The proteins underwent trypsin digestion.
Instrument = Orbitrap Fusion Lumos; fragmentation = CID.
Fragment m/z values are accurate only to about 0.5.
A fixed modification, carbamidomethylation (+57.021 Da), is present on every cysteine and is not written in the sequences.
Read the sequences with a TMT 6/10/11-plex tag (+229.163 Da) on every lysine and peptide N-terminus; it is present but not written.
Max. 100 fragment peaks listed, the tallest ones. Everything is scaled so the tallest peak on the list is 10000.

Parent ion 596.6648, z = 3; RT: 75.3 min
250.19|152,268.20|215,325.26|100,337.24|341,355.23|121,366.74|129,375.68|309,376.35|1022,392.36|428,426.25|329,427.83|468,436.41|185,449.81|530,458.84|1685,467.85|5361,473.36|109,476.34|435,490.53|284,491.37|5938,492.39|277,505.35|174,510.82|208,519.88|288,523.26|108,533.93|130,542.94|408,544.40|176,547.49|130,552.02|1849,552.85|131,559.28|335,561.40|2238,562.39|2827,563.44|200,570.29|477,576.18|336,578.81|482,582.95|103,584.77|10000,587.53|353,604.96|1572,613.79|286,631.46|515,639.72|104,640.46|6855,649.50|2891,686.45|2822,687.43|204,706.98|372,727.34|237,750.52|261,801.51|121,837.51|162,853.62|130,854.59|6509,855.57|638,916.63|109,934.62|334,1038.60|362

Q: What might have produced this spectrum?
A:
- IEDVPAPSTSADK | 0.99

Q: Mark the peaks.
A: y(1) 376.35; y(2) 491.37; y(3) 562.39; y(5) 750.52; y(6) 837.51; y(7) 934.62; y(7)++ 467.85; y(9)++ 552.02; b(3) 587.53; b(4) 686.45; b(6) 854.59; b(6)++ 427.83; b(7)++ 476.34; b(8) 1038.60; b(8)++ 519.88; b(10)++ 613.79; b(12)++ 706.98; y(4)-H2O 631.46; y(7)-H2O++ 458.84; y(9)-H2O++ 542.94; b(8)-H2O++ 510.82; b(9)-H2O++ 561.40; b(10)-H2O++ 604.96; b(11)-H2O++ 640.46; y(4) or b(11)++ 649.50; y(2) 13C 492.39; y(3) 13C 563.44; b(4) 13C 687.43; b(6) 13C 855.57

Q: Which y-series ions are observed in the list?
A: y1, y2, y3, y5, y6, y7 and y9.